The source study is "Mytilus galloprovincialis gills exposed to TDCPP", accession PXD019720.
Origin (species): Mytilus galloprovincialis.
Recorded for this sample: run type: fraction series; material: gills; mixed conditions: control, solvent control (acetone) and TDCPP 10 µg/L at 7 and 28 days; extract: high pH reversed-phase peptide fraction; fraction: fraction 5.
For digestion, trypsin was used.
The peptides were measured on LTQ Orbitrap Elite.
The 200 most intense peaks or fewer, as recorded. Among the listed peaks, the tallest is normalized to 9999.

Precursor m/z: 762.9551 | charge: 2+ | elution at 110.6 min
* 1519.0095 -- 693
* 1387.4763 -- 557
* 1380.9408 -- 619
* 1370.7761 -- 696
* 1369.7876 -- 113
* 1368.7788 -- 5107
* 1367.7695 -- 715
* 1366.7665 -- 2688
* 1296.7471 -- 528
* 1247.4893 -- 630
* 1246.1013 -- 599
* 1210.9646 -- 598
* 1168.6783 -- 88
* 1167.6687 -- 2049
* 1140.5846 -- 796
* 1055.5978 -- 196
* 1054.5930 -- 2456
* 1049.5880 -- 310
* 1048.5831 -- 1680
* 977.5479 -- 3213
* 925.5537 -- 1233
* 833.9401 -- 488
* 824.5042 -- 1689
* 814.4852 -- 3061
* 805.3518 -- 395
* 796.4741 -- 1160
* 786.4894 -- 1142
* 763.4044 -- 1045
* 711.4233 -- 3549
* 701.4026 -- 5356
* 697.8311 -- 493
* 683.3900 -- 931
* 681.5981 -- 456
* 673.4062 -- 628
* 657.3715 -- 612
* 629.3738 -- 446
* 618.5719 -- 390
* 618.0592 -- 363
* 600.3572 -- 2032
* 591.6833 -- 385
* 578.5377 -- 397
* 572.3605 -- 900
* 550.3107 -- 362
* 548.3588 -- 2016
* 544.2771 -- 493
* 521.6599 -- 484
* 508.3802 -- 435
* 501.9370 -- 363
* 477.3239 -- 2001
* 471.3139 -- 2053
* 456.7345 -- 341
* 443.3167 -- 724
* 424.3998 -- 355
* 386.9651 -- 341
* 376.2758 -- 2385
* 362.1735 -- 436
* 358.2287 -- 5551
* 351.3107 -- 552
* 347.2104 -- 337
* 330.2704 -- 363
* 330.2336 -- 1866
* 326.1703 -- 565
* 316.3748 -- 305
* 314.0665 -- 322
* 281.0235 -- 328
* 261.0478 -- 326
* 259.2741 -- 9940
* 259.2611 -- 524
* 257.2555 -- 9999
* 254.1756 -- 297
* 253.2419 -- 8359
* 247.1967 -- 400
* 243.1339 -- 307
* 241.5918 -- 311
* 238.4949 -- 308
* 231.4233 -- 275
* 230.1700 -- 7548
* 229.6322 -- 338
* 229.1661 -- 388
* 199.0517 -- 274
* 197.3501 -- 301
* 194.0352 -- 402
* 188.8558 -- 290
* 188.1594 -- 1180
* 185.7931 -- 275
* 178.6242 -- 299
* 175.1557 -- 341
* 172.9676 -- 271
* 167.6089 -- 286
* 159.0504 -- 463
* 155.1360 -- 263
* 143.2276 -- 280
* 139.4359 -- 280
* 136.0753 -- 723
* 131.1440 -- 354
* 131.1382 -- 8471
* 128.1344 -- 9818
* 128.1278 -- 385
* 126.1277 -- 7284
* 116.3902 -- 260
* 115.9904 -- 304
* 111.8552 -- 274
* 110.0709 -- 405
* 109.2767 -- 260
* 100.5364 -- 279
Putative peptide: [+229.1629]-QIETIYATK[+229.1629] (confidence 99%)
Chemical formula: C64[13C]8H119N13[15N]2O20 | Calculated monoisotopic mass: 1523.8965 Da | Matched intensity: 56% | Bond coverage: 8 of 8 | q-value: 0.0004 | Organism: Mytilus galloprovincialis | Observed mass: 1523.896 Da | Residues whose order the peaks leave open: none
Peak identities: 126.1277 = tag reporter, 128.1278 = tag reporter, 128.1344 = tag reporter, 131.1382 = tag reporter, 131.1440 = tag reporter, 136.0753 = immonium Y, 230.1700 = cleaved tag, 330.2336 = a1, 347.2104 = y4-H2O++, 358.2287 = b1, 376.2758 = y1, 443.3167 = a2, 471.3139 = b2, 477.3239 = y2, 548.3588 = y3, 572.3605 = a3, 600.3572 = b3, 673.4062 = a4, 683.3900 = b4-H2O, 701.4026 = b4, 711.4233 = y4, 786.4894 = a5, 796.4741 = b5-H2O, 814.4852 = b5, 824.5042 = y5, 925.5537 = y6, 977.5479 = b6, 1048.5831 = b7, 1049.5880 = b7 13C, 1054.5930 = y7, 1055.5978 = y7 13C, 1167.6687 = y8, 1168.6783 = y8 13C